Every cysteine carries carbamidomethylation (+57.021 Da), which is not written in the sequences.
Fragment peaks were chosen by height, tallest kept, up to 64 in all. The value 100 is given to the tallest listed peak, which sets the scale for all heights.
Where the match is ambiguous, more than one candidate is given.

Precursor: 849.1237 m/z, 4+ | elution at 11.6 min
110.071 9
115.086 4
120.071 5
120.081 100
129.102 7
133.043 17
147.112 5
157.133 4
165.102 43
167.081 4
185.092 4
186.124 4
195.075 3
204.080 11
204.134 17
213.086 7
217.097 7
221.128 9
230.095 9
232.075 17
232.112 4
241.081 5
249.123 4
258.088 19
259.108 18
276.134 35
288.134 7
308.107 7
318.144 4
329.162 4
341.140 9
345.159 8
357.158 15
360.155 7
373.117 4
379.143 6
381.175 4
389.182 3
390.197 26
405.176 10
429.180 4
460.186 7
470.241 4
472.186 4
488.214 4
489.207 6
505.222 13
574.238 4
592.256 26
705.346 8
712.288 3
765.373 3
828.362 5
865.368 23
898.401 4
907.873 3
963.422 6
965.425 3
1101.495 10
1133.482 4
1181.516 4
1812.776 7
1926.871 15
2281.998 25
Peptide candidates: {"FQETFCALDPCVLGTHQCQHVCISDGEGK": "good"}
Elemental formula: C142H217N41O48S4
Precursor mass error: -0.8 ppm
Intensity explained: 75%
Bond coverage: 13 of 28
Neutral mass: 3392.466 Da
Peak identities: imm(H) = 110.071 | imm(F) = 120.081 | y1-H2O = 129.102 | imm(C(cam)) = 133.043 | y1 = 147.112 | DP-CO internal = 185.092 | y2-H2O = 186.124 | CA-CO internal = 204.080 | y2 = 204.134 | DP internal = 213.086 | TF-CO internal = 221.128 | PC-CO internal = 230.095 | CA internal = 232.075 | TF internal = 249.123 | PC internal = 258.088 | b2-NH3 = 259.108 | b2 = 276.134 | FC internal = 308.107 | CAL internal = 345.159 | PCV internal = 357.158 | DPC internal = 373.117 | FCA internal = 379.143 | y4 = 390.197 | b3 = 405.176 | CALD internal = 460.186 | PCVL internal = 470.241 | DPCV internal = 472.186 | b4-H2O = 488.214 | y5 = 505.222 | y6-H2O = 574.238 | y6 = 592.256 | y7 = 705.346 | y8 = 865.368 | y17++ = 963.422 | y10 = 1101.495 | y16 = 1812.776 | y20 = 2281.998

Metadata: The digestion used trypsin. Instrument: Orbitrap Fusion Lumos.